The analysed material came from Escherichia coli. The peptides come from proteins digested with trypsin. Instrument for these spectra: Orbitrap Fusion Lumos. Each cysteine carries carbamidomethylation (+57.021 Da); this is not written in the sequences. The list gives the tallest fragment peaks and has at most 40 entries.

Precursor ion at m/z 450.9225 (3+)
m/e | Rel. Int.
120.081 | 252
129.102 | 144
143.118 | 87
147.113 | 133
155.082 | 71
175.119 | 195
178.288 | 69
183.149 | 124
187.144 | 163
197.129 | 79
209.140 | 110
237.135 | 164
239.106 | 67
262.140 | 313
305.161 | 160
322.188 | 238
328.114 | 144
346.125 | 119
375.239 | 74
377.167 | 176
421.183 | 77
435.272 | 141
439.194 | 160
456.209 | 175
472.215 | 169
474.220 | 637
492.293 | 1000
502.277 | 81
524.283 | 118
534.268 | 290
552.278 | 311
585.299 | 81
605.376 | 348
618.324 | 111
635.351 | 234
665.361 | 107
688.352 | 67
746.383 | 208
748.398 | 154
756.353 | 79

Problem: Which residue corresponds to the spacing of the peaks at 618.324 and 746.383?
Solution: The interval measures 128.059 and matches glutamine (Q), residue mass 128.059.

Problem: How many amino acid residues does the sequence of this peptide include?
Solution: It has 12 residues.

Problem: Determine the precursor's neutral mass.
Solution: 1349.746 Da, found by subtracting 1.00728 from the m/z and multiplying the difference by 3.

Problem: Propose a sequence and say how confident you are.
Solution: KFVEGGQLGIFR [very high]

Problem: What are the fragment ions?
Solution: immonium F at 120.08; y1+ at 175.12; y2-NH3+ at 305.16; y2+ at 322.19; b3+ at 375.24; y3+ at 435.27; y4+ at 492.29; y5+ at 605.38; b6+ at 618.32; b7+ at 746.38

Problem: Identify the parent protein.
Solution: Hydrogenase-1 large chain (hyaB, P0ACD8), residues 172 to 183.